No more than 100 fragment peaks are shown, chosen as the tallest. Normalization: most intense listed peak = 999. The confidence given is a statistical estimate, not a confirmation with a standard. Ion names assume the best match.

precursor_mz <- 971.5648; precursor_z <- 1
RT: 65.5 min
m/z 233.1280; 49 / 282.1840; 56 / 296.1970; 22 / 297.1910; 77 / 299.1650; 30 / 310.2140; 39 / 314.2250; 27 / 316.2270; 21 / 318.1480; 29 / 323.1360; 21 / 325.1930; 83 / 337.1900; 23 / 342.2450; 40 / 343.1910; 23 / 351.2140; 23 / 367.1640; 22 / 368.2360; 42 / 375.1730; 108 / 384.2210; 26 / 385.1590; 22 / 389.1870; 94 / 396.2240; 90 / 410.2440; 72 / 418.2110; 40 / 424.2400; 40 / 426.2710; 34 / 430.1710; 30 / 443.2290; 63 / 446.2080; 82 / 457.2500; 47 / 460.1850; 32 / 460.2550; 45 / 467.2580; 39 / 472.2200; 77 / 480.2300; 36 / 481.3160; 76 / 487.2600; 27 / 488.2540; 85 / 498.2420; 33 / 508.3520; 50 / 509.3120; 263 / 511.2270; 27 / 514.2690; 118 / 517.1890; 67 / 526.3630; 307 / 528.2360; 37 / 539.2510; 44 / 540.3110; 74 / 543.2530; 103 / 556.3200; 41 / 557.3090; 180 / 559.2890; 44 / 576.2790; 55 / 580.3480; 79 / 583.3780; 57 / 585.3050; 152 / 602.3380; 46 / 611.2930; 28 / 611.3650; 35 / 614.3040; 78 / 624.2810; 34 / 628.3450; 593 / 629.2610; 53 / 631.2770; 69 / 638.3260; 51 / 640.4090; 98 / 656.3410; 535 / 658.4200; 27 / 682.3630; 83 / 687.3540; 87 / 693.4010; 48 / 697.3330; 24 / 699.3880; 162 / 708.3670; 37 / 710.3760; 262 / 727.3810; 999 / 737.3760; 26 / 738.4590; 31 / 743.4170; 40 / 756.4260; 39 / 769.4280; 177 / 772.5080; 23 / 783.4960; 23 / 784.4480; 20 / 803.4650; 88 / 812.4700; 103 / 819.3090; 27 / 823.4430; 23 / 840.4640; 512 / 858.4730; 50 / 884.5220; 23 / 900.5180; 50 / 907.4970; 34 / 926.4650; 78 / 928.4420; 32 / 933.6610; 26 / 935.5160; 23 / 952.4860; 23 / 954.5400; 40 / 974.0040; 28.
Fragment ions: 316.2270 -> y3+, 526.3630 -> y5+, 583.3780 -> y6+, 640.4090 -> y7+, 803.4650 -> y8+, 900.5180 -> y9+, 389.1870 -> b4+, 446.2080 -> b5+, 543.2530 -> b6+, 656.3410 -> b7+, 727.3810 -> b8+, 840.4640 -> b9+, 638.3260 -> b7-H2O+, 418.2110 -> a5+, 628.3450 -> a7+, 699.3880 -> a8+, 812.4700 -> a9+, 954.5400 -> parent-NH3+, 282.1840 -> internal-PIA, 318.1480 -> internal-PYG, 325.1930 -> internal-GGPI, 375.1730 -> internal-PYGG, 472.2200 -> internal-PYGGP, 585.3050 -> internal-PYGGPI
Hits:
  APYGGPIALL [almost certain]
Elemental formula: C47H74N10O12; Calculated mass: 970.5488 Da; Backbone bonds with an ion: 9 of 9; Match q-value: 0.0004; Precursor neutral mass: 970.558 Da

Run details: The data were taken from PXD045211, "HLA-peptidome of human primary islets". The specimen is from Homo sapiens. The workflow contained no protease digestion step. The mass spectrometer was timsTOF SCP.